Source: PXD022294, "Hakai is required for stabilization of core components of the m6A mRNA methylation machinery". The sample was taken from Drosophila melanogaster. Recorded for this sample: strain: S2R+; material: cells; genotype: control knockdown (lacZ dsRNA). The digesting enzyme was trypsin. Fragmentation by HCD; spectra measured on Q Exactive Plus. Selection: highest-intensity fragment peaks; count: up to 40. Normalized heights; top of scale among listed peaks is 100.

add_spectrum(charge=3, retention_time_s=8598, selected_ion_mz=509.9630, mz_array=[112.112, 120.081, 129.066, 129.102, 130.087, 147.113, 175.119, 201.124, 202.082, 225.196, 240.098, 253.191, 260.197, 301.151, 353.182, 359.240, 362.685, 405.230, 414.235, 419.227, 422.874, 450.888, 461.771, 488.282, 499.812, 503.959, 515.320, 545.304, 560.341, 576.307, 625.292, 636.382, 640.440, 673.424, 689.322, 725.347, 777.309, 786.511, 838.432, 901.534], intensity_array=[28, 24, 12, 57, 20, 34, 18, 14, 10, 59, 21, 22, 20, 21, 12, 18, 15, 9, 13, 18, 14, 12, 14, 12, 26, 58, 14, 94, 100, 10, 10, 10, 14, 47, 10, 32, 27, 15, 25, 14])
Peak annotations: 147.113 -> y1 +K, 260.197 -> y2 +L, 560.341 -> y5 +SNV, 673.424 -> y6 +I, 786.511 -> y7 +L, 901.534 -> y8 +D, 515.320 -> y9++ +K, 636.382 -> y11++ +LE, 129.102 -> y1-H2O, 130.087 -> y1-NH3, 240.098 -> b2-NH3, 353.182 -> b3-NH3, 725.347 -> b6-NH3, 362.685 -> b6-H2O++, 838.432 -> b7-NH3, 419.227 -> b7-H2O++, 576.307 -> b10-H2O++, 503.959 -> precursor-H2O+++, 201.124 -> IS internal, 202.082 -> SN internal, 301.151 -> SNV internal, 414.235 -> ISNV internal
Plausible peptides:
#1 QQLEKDLISNVLK	very high
PTMs: none
Elemental formula: C67H118N18O22
Theoretical neutral mass: 1526.8668 Da
Precursor mass error: +0.2 ppm
Cleavages seen: 8 of 12
Neutral mass: 1526.867 Da